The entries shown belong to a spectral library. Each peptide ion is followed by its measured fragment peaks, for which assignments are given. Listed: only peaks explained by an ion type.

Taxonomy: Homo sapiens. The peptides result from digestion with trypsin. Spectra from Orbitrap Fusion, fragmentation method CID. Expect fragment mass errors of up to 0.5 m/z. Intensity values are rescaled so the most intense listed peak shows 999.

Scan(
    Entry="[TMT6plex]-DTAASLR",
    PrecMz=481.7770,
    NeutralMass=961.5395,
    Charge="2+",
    MZ=[175.1,271.2,288.2,345.2,375.2,418.4,446.4,472.7,517.3,588.4,589.2,600.4,618.4,619.3,657.4,658.3,675.4,676.4,770.4,771.4,788.4,789.4],
    i=[694,87,366,614,151,67,464,834,347,568,121,56,709,220,440,231,999,216,407,103,486,142],
    assignment=["y1","y2-NH3","y2","b1","y3","a2","y4","p-H2O++","y5 or b3","b4","b4 isotope","y6-H2O","y6","y6 isotope","b5-H2O","b5-H2O isotope","b5","b5 isotope","b6-H2O","b6-H2O isotope","b6","b6 isotope"]
)
Match confidence: 0.99

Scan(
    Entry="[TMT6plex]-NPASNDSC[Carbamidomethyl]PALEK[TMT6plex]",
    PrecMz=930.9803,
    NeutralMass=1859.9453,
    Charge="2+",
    MZ=[316.2,344.2,376.3,441.3,495.3,505.4,512.3,599.4,618.4,619.5,685.5,689.4,713.4,759.4,786.5,787.6,811.4,828.4,829.3,897.5,915.5,922.5,946.6,1015.6,1033.6,1034.6,1057.5,1075.5,1148.6,1243.6,1262.7,1332.6,1349.7,1356.7,1420.7,1485.7,1486.8,1499.7,1517.8,1518.7],
    i=[81,349,281,64,58,152,116,76,78,26,28,37,87,225,670,85,41,969,68,44,118,511,161,35,999,241,58,321,168,165,95,29,237,190,39,245,48,61,612,110],
    assignment=["a1","b1","y1","b2","b3-NH3","y2","b3","b4","y3","y3 isotope","a5","y4","b5","y12++","y5","y5 isotope","b6-NH3","b6","b6 isotope","b7-H2O","b7","p-H2O++","y6","y7-H2O","y7","y7 isotope","b8-H2O","b8","y8","b10","y9","y10-NH3","y10","b11","y11","b12","b12 isotope","y12-H2O","y12","y12 isotope"]
)
Match confidence: 0.99

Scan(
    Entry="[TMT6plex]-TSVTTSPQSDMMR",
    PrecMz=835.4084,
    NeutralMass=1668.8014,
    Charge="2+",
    MZ=[289.1,331.2,418.3,437.2,489.3,517.3,552.2,618.4,701.4,719.4,720.5,788.5,806.4,826.3,847.3,864.3,951.4,1052.5,1053.4,1153.5,1154.5,1233.6,1252.5,1339.6,1364.5],
    i=[99,225,183,758,161,354,62,263,118,298,173,364,384,999,65,223,429,458,148,600,149,751,201,532,92],
    assignment=["y2-NH3","b1","b2","y3","a3","b3","y4","b4","b5-H2O","b5","b5 isotope","b6-H2O","b6","p-H2O++","y7-NH3","y7","y8","y9","y9 isotope","y10","y10 isotope","b10","y11","y12","b11"]
)
Match confidence: 0.99